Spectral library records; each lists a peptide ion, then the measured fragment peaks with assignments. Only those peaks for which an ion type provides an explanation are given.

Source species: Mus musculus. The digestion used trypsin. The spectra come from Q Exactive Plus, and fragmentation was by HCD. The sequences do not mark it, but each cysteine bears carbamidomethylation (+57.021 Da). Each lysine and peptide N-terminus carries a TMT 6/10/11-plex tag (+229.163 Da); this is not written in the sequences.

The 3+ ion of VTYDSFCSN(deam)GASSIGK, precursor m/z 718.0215
x 120.080, I 61.9, annotation immonium F
x 133.042, I 29.0, annotation immonium C(cam)
x 136.075, I 11.0, annotation immonium Y
x 145.060, I 5.3, annotation internal N(deam)G-28
x 173.055, I 5.1, annotation internal N(deam)G
x 220.074, I 3.1, annotation internal CS-28
x 230.169, I 48.3, annotation cleaved tag
x 242.076, I 3.6, annotation internal SN(deam)G-18
x 244.092, I 3.2, annotation internal N(deam)GA
x 248.068, I 2.7, annotation internal CS
x 260.086, I 4.4, annotation internal SN(deam)G
x 301.242, I 7.7, annotation a1
x 303.128, I 3.3, annotation internal GASS
x 329.237, I 16.8, annotation b1
x 331.123, I 3.6, annotation internal SN(deam)GA
x 376.274, I 23.9, annotation y1
x 420.116, I 3.2, annotation internal CSN(deam)G
x 430.284, I 13.6, annotation b2
x 433.295, I 100.0, annotation y2
x 546.379, I 25.1, annotation y3
x 593.347, I 8.2, annotation b3
x 633.409, I 26.0, annotation y4
x 708.372, I 40.0, annotation b4
x 720.441, I 30.3, annotation y5
x 767.409, I 3.2, annotation a5
x 777.394, I 16.5, annotation b5-18
x 791.480, I 6.2, annotation y6
x 795.404, I 40.5, annotation b5
x 848.500, I 5.0, annotation y7
x 914.477, I 12.8, annotation a6
x 924.461, I 7.0, annotation b6-18
x 942.471, I 23.6, annotation b6
x 963.527, I 3.8, annotation y8
x 1050.557, I 5.1, annotation y9
x 1074.508, I 5.7, annotation a7
x 1102.501, I 7.8, annotation b7
Estimated confidence: firm

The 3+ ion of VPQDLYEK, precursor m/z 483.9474
x 102.055, I 4.9, annotation immonium E
x 136.075, I 83.2, annotation immonium Y
x 226.117, I 5.1, annotation internal PQ
x 230.169, I 62.1, annotation cleaved tag
x 244.092, I 1.9, annotation internal QD
x 244.157, I 4.4, annotation y2-18^2
x 265.117, I 5.4, annotation internal YE-28
x 293.112, I 2.1, annotation internal YE
x 301.242, I 24.7, annotation a1
x 329.237, I 91.4, annotation b1
x 341.144, I 16.6, annotation internal PQD
x 376.274, I 63.2, annotation y1
x 487.306, I 11.7, annotation y2-18
x 505.316, I 58.3, annotation y2
x 526.352, I 2.2, annotation a3
x 554.347, I 11.4, annotation b3
x 650.368, I 1.9, annotation y3-18
x 652.345, I 2.8, annotation b4-17
x 668.378, I 41.8, annotation y3
x 669.374, I 100.0, annotation b4
x 781.461, I 2.1, annotation y4
x 782.457, I 11.0, annotation b5
Estimated confidence: firm